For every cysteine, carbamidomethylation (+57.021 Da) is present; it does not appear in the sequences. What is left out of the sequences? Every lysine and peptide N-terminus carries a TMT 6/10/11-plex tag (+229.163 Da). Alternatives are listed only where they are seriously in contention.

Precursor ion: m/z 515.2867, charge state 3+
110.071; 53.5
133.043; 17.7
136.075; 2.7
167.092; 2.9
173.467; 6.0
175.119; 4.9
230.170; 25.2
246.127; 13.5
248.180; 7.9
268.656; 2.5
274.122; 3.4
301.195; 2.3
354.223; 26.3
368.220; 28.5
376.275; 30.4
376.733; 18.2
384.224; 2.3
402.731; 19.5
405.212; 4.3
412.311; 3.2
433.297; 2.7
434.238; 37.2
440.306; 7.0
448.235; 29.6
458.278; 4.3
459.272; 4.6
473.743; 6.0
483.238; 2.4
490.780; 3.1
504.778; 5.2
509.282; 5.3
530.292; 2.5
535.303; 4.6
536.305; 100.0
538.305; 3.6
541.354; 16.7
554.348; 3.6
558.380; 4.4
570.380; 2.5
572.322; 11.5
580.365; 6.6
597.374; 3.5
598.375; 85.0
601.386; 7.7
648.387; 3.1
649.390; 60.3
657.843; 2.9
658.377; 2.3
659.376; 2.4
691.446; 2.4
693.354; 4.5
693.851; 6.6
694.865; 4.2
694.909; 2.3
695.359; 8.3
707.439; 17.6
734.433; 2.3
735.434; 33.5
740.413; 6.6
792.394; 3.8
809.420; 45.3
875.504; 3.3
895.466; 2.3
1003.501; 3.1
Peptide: PLTGHCLCK
Match probability: 99%
Could also be: none in contention
Modifications: only the fixed ones | Molecular formula: C61[13C]8H116N16[15N]2O17S2 | Calculated mass: 1542.8416 Da | Bonds covered: 7 of 8 | Source protein: Carbon-sulfur lyase-like protein (CTHT_0051380, G0SDD3) | Position in protein: 2-10 | Residues whose order the peaks leave open: P1-L2
Ion assignments: 536.305 y2, 598.375 b4, 649.390 y3, 110.071 imm H, 809.420 y4, 735.434 b5, 376.275 y1, 448.235 b6++, 368.220 b5++, 230.170 whole tag, 133.043 imm C(cam), 707.439 a5, 541.354 b3, 246.127 internal-CL-CO, 440.306 b2, 580.365 b4-H2O, 473.743 y5++, 509.282 prec-H2O+++, 504.778 b7++, 405.212 y4++, 792.394 y4-NH3, 274.122 internal-CL, 412.311 a2, 1003.501 y6, 570.380 a4, 268.656 y2++, 895.466 b6

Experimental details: The analysed material came from Thermochaetoides thermophila. Conditions of this sample: strain: CGMCC 3.17990; material: mycelium; medium: CCM medium; time: 3 days growth; temperature: 30, 50 and 55 °C mixed in one TMT set; fraction: 5. Digestion of the proteins employed trypsin. Acquisition: HCD on Q Exactive Plus.